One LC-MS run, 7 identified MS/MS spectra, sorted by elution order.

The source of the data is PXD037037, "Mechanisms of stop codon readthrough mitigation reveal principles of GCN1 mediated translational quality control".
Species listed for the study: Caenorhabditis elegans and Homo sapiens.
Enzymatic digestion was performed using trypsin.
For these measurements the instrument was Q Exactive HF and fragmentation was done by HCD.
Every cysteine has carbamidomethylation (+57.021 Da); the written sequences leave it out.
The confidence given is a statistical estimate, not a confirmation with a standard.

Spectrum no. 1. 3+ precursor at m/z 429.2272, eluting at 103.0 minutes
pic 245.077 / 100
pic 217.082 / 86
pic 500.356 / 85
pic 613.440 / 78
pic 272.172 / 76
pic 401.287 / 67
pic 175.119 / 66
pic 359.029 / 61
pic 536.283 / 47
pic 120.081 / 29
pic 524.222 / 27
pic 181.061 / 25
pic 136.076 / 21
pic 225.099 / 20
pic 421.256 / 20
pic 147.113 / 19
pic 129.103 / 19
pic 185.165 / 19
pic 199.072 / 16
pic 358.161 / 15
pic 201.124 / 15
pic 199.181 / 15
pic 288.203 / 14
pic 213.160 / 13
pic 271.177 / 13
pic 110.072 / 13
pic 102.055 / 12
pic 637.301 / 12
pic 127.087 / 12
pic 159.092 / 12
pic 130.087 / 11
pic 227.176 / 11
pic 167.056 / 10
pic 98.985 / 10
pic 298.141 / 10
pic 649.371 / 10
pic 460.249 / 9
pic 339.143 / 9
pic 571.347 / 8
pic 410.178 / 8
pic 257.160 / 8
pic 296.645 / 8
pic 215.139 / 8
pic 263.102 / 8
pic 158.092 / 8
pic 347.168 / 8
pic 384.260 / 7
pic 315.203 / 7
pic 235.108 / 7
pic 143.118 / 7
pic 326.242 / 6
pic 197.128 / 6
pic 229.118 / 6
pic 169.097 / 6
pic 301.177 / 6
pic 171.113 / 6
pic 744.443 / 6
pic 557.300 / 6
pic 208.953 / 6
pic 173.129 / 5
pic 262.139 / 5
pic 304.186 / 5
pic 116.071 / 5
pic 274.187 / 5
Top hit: SHNANILDFVR (prob. 99%)
Cleavages seen: 9 of 10
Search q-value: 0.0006
Fragment matches: 175.119 (y(1)+) | 274.187 (y(2)+) | 421.256 (y(3)+) | 536.283 (y(4)+) | 649.371 (y(5)+) | 225.099 (b(2)+) | 339.143 (b(3)+) | 410.178 (b(4)+) | 524.222 (b(5)+) | 637.301 (b(6)+) | 158.092 (y(1)-NH3+) | 257.160 (y(2)-NH3+) | 744.443 (y(6)-H2O+) | 110.072 (immonium H) | 120.081 (immonium F)

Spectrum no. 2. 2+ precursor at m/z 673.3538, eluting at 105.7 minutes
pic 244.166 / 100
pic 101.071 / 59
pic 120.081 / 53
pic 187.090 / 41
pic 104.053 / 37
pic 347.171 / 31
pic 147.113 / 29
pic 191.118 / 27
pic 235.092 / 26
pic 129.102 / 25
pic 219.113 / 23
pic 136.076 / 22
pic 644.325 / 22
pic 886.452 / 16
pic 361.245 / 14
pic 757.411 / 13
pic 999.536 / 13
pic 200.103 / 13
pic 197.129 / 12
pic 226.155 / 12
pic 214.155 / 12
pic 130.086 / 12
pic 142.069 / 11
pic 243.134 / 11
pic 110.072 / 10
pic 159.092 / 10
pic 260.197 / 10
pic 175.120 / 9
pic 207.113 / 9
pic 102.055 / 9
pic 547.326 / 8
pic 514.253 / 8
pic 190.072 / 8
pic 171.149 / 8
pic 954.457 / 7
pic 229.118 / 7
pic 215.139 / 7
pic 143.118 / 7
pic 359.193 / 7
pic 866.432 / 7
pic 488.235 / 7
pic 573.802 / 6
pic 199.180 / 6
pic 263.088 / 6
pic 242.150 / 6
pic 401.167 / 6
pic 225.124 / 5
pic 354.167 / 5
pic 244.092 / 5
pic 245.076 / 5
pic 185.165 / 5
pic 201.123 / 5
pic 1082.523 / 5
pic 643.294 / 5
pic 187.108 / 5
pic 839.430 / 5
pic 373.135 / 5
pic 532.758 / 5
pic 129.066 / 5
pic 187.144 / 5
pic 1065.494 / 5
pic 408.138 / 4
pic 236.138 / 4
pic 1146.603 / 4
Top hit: FAQIELGVEDPK (prob. 99%)
Cleavages seen: 9 of 11
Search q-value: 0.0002
Fragment matches: 147.113 (y(1)+) | 244.166 (y(2)+) | 359.193 (y(3)+) | 488.235 (y(4)+) | 644.325 (y(6)+) | 757.411 (y(7)+) | 886.452 (y(8)+) | 999.536 (y(9)+) | 219.113 (b(2)+) | 347.171 (b(3)+) | 129.102 (y(1)-H2O+) | 130.086 (y(1)-NH3+) | 226.155 (y(2)-H2O+) | 191.118 (a(2)+) | 401.167 (internal GVED) | 101.071 (immonium Q) | 102.055 (immonium E) | 120.081 (immonium F)

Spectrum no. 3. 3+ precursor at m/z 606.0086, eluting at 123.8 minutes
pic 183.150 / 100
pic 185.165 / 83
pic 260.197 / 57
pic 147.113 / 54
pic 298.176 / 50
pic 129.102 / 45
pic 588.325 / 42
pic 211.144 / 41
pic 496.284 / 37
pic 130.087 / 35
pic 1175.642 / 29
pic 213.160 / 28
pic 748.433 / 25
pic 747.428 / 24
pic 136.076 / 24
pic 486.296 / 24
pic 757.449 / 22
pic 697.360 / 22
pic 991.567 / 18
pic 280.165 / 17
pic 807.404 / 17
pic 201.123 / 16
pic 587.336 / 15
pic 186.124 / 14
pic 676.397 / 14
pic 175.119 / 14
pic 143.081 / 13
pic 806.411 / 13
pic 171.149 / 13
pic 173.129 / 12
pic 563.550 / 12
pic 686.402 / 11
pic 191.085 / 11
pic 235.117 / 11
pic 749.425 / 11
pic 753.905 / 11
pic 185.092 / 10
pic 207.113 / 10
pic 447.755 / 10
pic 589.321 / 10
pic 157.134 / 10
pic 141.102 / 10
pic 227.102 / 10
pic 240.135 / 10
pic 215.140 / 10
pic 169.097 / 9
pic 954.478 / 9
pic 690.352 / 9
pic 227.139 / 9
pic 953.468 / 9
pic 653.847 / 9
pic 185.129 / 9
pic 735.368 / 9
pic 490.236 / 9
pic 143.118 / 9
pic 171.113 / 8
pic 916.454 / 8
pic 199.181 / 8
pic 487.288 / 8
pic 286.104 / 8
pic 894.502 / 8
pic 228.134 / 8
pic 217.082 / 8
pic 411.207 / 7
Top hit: IVPLSMPSPHAVTPELK (prob. 99%)
Cleavages seen: 13 of 16
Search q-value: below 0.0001
Fragment matches: 147.113 (y(1)+) | 260.197 (y(2)+) | 486.296 (y(4)+) | 587.336 (y(5)+) | 686.402 (y(6)+) | 757.449 (y(7)+) | 894.502 (y(8)+) | 447.755 (y(8)++) | 991.567 (y(9)+) | 496.284 (y(9)++) | 1175.642 (y(11)+) | 588.325 (y(11)++) | 653.847 (y(12)++) | 697.360 (y(13)++) | 753.905 (y(14)++) | 213.160 (b(2)+) | 129.102 (y(1)-H2O+) | 130.087 (y(1)-NH3+) | 185.165 (a(2)+) | 143.118 (internal AV-CO) | 171.113 (internal AV) | 173.129 (internal LS-CO) | 183.150 (internal PL-CO) | 185.092 (internal PS) | 201.123 (internal LS) | 211.144 (internal PL) | 227.102 (internal PE) | 235.117 (internal PH) | 280.165 (internal PLS-H2O) | 298.176 (internal PLS)

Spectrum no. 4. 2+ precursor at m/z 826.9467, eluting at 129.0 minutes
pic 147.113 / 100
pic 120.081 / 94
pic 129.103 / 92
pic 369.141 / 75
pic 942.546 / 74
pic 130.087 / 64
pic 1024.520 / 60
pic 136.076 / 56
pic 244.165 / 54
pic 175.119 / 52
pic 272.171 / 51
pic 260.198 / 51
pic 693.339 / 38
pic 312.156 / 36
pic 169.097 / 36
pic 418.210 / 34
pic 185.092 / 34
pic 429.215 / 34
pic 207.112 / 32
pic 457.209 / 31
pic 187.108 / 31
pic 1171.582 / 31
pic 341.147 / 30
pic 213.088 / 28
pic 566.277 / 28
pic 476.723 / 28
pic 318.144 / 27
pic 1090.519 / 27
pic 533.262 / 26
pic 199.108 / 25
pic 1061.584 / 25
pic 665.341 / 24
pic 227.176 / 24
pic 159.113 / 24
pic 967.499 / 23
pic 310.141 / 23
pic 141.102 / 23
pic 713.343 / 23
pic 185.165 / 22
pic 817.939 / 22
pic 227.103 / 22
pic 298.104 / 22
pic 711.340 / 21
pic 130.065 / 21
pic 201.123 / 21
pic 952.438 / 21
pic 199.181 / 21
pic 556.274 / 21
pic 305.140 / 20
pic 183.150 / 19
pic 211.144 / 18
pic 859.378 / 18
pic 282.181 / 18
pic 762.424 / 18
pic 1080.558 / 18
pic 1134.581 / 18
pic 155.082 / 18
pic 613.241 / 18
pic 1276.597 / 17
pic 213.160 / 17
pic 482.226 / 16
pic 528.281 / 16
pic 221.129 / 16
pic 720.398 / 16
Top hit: EPTFVHPWNVSVLK (prob. 90%)
Cleavages seen: 5 of 13
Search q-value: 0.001
Fragment matches: 147.113 (y(1)+) | 260.198 (y(2)+) | 942.546 (y(8)+) | 762.424 (y(13)++) | 227.103 (b(2)+) | 711.340 (b(6)+) | 129.103 (y(1)-H2O+) | 130.087 (y(1)-NH3+) | 1061.584 (y(9)-H2O+) | 310.141 (b(3)-H2O+) | 457.209 (b(4)-H2O+) | 556.274 (b(5)-H2O+) | 693.339 (b(6)-H2O+) | 1090.519 (b(9)-H2O+) | 199.108 (a(2)+) | 817.939 (p-H2O++) | 120.081 (immonium F)

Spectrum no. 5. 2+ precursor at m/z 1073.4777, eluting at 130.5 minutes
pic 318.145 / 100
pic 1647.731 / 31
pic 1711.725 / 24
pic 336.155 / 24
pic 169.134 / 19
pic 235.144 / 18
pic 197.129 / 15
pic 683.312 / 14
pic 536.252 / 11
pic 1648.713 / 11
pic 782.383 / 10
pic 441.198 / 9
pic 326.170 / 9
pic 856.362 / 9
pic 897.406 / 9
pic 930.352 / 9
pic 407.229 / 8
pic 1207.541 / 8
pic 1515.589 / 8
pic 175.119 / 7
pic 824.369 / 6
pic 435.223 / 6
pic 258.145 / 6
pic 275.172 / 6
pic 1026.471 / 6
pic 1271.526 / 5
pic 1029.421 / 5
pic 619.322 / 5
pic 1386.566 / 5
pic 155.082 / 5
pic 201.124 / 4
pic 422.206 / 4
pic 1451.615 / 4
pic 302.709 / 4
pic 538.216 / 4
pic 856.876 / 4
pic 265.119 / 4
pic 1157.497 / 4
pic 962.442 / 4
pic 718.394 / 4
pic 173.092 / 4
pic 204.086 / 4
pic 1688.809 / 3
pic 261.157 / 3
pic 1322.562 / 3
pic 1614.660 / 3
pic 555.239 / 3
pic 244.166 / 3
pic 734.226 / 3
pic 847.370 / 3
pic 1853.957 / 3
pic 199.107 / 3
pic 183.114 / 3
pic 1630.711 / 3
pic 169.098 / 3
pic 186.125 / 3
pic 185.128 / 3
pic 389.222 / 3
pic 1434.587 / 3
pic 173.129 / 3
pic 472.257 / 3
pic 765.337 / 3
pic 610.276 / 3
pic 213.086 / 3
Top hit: ATYVPVEDNMEDVFNM[Oxidation]QK (prob. 99%)
Cleavages seen: 15 of 17
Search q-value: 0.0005
Fragment matches: 275.172 (y(2)+) | 422.206 (y(3)+) | 536.252 (y(4)+) | 683.312 (y(5)+) | 782.383 (y(6)+) | 897.406 (y(7)+) | 1026.471 (y(8)+) | 1157.497 (y(9)+) | 1271.526 (y(10)+) | 1386.566 (y(11)+) | 1515.589 (y(12)+) | 1614.660 (y(13)+) | 1711.725 (y(14)+) | 856.362 (y(14)++) | 173.092 (b(2)+) | 336.155 (b(3)+) | 435.223 (b(4)+) | 258.145 (y(2)-NH3+) | 619.322 (y(5)-CH4SO+) | 1207.541 (y(10)-CH4SO+) | 1322.562 (y(11)-CH4SO+) | 1451.615 (y(12)-CH4SO+) | 1647.731 (y(14)-CH4SO+) | 824.369 (y(14)-CH4SO++) | 847.370 (y(14)-H2O++) | 155.082 (b(2)-H2O+) | 318.145 (b(3)-H2O+) | 407.229 (a(4)+) | 169.134 (internal VP-CO) | 197.129 (internal VP) | 265.119 (internal TY) | 326.170 (internal PVE) | 441.198 (internal PVED) | 555.239 (internal PVEDN)

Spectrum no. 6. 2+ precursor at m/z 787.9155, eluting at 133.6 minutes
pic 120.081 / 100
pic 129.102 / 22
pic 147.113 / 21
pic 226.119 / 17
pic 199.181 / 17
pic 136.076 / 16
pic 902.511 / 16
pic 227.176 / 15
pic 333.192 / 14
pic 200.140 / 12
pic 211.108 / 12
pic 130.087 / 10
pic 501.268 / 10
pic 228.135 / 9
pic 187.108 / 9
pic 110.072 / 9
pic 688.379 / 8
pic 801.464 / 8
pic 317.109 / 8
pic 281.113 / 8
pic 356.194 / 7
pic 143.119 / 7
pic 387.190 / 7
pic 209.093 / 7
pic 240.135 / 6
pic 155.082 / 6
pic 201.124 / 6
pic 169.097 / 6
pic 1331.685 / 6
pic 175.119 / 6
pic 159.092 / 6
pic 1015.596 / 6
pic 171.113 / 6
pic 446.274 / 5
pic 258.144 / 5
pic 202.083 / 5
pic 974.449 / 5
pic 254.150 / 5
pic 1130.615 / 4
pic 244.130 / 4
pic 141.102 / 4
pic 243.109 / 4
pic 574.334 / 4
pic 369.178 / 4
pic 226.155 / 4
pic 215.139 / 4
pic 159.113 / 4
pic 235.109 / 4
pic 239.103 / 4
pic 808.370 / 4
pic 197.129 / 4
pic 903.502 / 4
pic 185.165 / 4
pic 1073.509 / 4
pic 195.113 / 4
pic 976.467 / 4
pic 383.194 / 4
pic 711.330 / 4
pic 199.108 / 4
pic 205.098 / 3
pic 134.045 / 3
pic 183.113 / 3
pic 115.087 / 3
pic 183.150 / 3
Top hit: GSVSNDLTLNQLWK (prob. 99%)
Cleavages seen: 10 of 13
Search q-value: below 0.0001
Fragment matches: 147.113 (y(1)+) | 333.192 (y(2)+) | 446.274 (y(3)+) | 574.334 (y(4)+) | 688.379 (y(5)+) | 801.464 (y(6)+) | 902.511 (y(7)+) | 1015.596 (y(8)+) | 1130.615 (y(9)+) | 1331.685 (y(11)+) | 244.130 (b(3)+) | 129.102 (y(1)-H2O+) | 130.087 (y(1)-NH3+) | 226.119 (b(3)-H2O+) | 317.109 (internal SND) | 356.194 (internal LNQ) | 159.092 (immonium W)

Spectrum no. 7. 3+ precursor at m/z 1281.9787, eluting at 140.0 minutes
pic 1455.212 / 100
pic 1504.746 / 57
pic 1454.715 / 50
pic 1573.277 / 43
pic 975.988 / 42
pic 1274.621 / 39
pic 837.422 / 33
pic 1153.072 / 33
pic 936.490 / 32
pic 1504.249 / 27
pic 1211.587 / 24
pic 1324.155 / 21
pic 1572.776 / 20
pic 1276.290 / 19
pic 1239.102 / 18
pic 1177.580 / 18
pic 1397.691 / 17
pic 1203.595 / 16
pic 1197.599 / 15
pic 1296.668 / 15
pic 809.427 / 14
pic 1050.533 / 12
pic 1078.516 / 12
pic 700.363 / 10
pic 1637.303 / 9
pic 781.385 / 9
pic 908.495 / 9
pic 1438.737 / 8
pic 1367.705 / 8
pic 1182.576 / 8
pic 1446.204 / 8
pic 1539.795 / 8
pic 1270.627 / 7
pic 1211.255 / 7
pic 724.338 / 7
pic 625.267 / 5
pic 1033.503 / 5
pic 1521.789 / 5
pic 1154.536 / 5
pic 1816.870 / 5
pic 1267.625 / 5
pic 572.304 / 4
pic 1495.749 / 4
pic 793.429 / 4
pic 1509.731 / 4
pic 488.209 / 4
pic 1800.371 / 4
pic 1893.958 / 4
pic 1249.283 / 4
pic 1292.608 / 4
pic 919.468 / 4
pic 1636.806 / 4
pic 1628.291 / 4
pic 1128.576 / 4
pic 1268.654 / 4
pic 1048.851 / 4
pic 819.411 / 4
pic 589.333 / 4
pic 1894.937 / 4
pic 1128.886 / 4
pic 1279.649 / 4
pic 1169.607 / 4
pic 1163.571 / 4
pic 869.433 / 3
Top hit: VISGSQQHVNFVAATPAADNVAAFRDVPAEFSTAEAR (prob. 90%)
Cleavages seen: 18 of 36
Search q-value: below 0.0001
Fragment matches: 781.385 (y(7)+) | 1078.516 (y(10)+) | 1177.580 (y(11)+) | 1292.608 (y(12)+) | 869.433 (y(16)++) | 975.988 (y(18)++) | 1033.503 (y(19)++) | 1153.072 (y(22)++) | 1203.595 (y(23)++) | 1239.102 (y(24)++) | 1274.621 (y(25)++) | 1324.155 (y(26)++) | 1397.691 (y(27)++) | 1454.715 (y(28)++) | 1504.249 (y(29)++) | 1572.776 (y(30)++) | 1636.806 (y(31)++) | 1211.255 (y(35)+++) | 572.304 (b(6)+) | 700.363 (b(7)+) | 837.422 (b(8)+) | 936.490 (b(9)+) | 1050.533 (b(10)+) | 1197.599 (b(11)+) | 1296.668 (b(12)+) | 1367.705 (b(13)+) | 1438.737 (b(14)+) | 1539.795 (b(15)+) | 1893.958 (b(19)+) | 1446.204 (y(28)-NH3++) | 1495.749 (y(29)-NH3++) | 1628.291 (y(31)-NH3++) | 819.411 (b(8)-H2O+) | 919.468 (b(9)-NH3+) | 1279.649 (b(12)-NH3+) | 1521.789 (b(15)-H2O+) | 809.427 (a(8)+) | 908.495 (a(9)+) | 1169.607 (a(11)+) | 1276.290 (p-NH3+++) | 1211.587 (y(35)+++ iso1) | 1455.212 (y(28)++ iso1) | 1504.746 (y(29)++ iso1) | 1573.277 (y(30)++ iso1) | 1637.303 (y(31)++ iso1)